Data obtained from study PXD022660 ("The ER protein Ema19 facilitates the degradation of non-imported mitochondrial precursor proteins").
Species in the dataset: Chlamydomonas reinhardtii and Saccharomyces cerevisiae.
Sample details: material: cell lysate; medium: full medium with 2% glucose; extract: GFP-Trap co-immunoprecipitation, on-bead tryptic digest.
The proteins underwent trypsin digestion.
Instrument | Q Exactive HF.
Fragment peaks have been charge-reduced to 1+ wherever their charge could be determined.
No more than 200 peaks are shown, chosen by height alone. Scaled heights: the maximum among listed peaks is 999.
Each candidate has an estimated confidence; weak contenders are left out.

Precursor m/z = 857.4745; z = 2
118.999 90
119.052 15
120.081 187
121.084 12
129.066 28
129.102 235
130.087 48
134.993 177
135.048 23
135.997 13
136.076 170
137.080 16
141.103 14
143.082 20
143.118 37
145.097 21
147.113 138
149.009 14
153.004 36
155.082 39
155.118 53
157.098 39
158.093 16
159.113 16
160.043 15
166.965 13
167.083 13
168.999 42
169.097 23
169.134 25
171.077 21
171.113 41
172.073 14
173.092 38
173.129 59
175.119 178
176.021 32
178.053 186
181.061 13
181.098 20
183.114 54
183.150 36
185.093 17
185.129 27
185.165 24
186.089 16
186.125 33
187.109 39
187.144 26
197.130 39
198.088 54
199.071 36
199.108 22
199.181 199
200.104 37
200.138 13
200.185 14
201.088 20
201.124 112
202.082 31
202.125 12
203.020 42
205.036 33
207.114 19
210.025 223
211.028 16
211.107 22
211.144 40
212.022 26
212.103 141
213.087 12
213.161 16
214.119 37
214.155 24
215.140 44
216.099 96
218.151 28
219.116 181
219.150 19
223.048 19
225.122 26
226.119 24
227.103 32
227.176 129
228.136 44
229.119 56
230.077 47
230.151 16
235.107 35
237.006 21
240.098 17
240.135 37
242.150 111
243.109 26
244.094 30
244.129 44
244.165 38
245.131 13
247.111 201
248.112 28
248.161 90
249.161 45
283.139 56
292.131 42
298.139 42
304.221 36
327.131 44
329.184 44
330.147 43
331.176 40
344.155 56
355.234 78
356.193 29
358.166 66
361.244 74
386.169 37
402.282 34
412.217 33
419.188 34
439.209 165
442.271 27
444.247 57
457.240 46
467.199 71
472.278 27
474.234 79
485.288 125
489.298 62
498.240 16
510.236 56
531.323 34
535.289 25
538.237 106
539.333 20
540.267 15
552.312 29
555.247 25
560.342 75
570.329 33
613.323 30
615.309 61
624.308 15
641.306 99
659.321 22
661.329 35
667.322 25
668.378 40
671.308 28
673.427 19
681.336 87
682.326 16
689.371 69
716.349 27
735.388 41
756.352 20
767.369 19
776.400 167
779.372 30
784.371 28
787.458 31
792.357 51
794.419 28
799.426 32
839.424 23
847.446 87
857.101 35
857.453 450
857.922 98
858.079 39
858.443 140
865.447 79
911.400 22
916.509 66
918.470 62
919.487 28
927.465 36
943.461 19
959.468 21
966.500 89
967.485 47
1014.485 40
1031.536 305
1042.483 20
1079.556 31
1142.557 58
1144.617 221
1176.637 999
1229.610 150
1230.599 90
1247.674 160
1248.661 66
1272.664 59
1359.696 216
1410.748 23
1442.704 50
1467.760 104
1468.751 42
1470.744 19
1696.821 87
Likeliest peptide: LLQSQIDENLAQLTK
Confidence: confident, 99%
Also possible: n/a
Backbone bonds with an ion: 13 of 14; Taxon: Saccharomyces cerevisiae; Measured neutral mass: 1712.934 Da; Residues whose order the peaks leave open: none
Identified fragments: 1031.536 y9, 129.102 y1-H2O, 1144.617 y10, 1359.696 y12, 199.181 a2, 147.113 y1, 227.176 b2, 248.161 y2, 355.234 b3, 560.342 y5, 361.244 y3, 916.509 y8, 489.298 y4, 1272.664 y11, 130.087 y1-NH3, 735.388 y13-H2O++, 927.465 b8, 570.329 b5, 787.458 y7, 552.312 b5-H2O, 442.271 b4, 472.278 y4-NH3, 673.427 y6, 1470.744 y13-NH3, 230.151 y2-H2O, 200.185 a2 iso1